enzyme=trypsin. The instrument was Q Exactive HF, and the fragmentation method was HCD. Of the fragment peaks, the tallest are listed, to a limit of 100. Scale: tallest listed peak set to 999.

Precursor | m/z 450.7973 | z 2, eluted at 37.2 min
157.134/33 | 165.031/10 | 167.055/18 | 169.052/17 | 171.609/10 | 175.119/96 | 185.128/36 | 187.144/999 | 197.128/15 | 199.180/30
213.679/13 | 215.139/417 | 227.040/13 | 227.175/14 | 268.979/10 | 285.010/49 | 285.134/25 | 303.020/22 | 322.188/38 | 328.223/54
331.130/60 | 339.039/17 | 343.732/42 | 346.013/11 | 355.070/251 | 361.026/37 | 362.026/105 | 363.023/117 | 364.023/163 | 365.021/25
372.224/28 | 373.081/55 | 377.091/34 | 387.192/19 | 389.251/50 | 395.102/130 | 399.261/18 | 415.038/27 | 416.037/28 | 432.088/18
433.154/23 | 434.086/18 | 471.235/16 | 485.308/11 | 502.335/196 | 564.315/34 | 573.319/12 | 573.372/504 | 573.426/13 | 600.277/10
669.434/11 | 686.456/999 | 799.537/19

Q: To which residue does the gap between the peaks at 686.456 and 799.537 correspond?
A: The distance between the peaks is 113.081, which fits the residue mass of leucine or isoleucine (L/I), 113.084.

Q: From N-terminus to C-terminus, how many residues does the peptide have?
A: 7 residues long.

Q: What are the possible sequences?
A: TLLAIK[hydroxyisobutyryl]R
How sure: 0.85

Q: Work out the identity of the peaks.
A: 157.13 internal-LA-CO, 175.12 y1, 185.13 internal-LA, 187.14 a2, 197.13 b2-H2O, 199.18 internal-LL-CO, 215.14 b2, 227.18 internal-LL, 328.22 b3, 343.73 y5(2+), 372.22 y2-NH3, 389.25 y2, 399.26 b4, 485.31 y3-NH3, 502.34 y3, 573.37 y4, 669.43 y5-NH3, 686.46 y5, 799.54 y6

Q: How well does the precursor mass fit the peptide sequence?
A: The error is -0.4 ppm, given a calculated m/z of 450.7975.

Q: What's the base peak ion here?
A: The identity of the m/z 187.144 peak is a2: the first 2 residues (TL), charge 1+, minus CO.

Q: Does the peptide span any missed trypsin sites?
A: Zero missed sites.

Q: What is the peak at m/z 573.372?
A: The ion observed at m/z 573.372 is y4. It represents the last 4 residues (AIKR), charge 1+.